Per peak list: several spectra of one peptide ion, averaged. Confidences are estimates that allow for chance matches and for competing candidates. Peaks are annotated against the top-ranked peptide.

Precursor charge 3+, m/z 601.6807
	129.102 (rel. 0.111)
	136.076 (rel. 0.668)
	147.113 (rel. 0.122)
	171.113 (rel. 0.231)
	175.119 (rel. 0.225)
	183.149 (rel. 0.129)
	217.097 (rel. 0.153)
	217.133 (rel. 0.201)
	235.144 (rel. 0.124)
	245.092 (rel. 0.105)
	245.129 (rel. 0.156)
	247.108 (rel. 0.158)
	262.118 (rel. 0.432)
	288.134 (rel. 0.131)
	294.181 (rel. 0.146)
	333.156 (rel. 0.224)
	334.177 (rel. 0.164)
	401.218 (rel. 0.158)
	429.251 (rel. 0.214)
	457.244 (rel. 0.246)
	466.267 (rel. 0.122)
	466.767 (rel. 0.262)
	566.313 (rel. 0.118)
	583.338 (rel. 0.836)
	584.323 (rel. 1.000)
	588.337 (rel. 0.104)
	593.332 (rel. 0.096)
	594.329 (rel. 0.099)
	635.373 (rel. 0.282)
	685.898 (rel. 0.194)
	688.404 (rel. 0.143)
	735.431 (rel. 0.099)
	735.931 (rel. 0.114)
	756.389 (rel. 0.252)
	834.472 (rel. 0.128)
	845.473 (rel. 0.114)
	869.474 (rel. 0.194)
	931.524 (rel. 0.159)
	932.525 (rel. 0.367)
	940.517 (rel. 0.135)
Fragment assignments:
* 136.08 = Y immonium
* 171.11 = b2
* 175.12 = y1
* 334.18 = b3
* 429.25 = internal AFPL
* 635.37 = y12²⁺
* 685.90 = y13²⁺
* 735.43 = y14²⁺
* 735.93 = y14²⁺ iso1
* 845.47 = y16²⁺
Hits: {"LGYVTPLAAGAFPLTRR": "90%"}
Modified residues: none; Elemental formula: C84H135N23O21; Protein: 3-demethoxyubiquinol 3-hydroxylase (ubiF, P75728); Organism: Escherichia coli; Stretches of unproven order: P6-R16

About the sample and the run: The sample material stems from Escherichia coli. The data were collected using HCD fragmentation.